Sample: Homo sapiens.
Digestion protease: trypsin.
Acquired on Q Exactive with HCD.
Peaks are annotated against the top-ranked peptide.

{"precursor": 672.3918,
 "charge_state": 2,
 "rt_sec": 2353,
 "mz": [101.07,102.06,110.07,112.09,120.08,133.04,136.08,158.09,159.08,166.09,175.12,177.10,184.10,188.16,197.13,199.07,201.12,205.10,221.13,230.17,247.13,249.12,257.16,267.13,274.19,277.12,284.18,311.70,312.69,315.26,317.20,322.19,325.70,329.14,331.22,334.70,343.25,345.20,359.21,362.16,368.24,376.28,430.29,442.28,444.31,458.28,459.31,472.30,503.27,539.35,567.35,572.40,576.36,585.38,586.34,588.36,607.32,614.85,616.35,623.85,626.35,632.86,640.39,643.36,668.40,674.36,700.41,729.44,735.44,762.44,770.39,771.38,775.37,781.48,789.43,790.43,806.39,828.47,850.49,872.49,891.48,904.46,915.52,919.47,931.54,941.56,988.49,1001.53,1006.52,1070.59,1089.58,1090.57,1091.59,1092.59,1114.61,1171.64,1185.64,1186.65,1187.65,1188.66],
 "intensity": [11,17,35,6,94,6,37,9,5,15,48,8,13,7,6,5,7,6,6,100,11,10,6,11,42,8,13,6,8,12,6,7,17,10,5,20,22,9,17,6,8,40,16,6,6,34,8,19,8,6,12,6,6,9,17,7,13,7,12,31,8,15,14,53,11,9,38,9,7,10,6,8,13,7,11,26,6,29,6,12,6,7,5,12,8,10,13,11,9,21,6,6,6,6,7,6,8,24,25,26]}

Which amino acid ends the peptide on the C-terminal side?
The residue is arginine (R).

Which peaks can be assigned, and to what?
| m/z | ion |
|---|---|
| 230.17 | whole tag |
| 175.12 | y1 |
| 274.19 | y2 |
| 700.41 | b4 |
| 828.47 | b5 |
| 343.25 | b1 |
| 1070.59 | b7 |
| 472.30 | b2 |
| 102.06 | immonium E |
| 315.26 | a1 |
| 872.49 | y7 |
| 101.07 | immonium Q |
| 1001.53 | y8 |
| 941.56 | b6 |
| 158.09 | y1-NH3 |
| 585.38 | b3 |
| 112.09 | immonium R-NH3 |
| 257.16 | y2-NH3 |
| 444.31 | a2 |

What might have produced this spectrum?
- [+229.1629]-LELDQLEVR 99%

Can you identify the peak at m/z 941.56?
m/z 941.56 corresponds to b6, i.e. the first 6 residues (LELDQL), charge 1+.

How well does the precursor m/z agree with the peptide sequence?
The error is +2.3 ppm, given a calculated m/z of 672.3902.